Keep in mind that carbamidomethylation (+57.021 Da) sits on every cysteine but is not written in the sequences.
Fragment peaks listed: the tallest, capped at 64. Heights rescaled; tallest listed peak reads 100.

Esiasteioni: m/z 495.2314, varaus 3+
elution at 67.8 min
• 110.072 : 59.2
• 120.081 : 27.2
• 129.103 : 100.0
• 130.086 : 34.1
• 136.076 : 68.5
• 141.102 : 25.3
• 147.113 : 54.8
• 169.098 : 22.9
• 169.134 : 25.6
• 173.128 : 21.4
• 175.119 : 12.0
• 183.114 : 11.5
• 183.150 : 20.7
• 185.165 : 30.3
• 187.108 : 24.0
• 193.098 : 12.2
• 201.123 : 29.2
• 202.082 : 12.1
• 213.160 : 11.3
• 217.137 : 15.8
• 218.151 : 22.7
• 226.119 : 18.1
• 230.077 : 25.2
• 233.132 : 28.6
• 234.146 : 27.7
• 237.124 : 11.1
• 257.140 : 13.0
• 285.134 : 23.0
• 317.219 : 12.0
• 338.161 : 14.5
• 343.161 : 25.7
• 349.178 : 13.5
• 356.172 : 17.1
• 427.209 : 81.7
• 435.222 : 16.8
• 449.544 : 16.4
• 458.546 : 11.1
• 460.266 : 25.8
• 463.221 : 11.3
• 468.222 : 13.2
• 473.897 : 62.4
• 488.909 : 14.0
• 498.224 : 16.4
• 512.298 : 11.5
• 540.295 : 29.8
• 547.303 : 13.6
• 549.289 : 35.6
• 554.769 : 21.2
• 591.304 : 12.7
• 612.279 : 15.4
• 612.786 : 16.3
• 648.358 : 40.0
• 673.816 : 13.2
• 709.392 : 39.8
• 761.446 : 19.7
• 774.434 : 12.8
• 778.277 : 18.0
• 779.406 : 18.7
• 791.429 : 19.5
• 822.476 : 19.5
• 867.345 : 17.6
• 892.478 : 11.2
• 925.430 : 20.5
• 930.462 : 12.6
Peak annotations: [(147.113, "y1+"), (867.345, "y7+"), (498.224, "y8++"), (554.769, "y9++"), (612.279, "y10++"), (129.103, "y1-H2O+"), (130.086, "y1-NH3+"), (233.132, "a2+"), (473.897, "prec-CH4SO+++"), (120.081, "immonium F"), (612.786, "y10++ isotope")]
Possible sequences:
1. M[Oxidation]IDIKDNDDFNK [90%]
Theoretical neutral mass: 1482.6661 Da
Precursor mass error: +4.2 ppm
Explained intensity: 25%
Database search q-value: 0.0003
Order taken from the database: M1-I2, D6-N11

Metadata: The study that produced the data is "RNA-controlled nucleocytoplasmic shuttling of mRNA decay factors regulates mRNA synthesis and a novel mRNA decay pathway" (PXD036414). In terms of species, the sample is from Saccharomyces cerevisiae. The sample: treatment: anti-FLAG pull-down (bait Xrn1-FLAG); extract: SDS-PAGE in-gel tryptic digest. Digestion: trypsin. Run on Q Exactive, fragmented with HCD.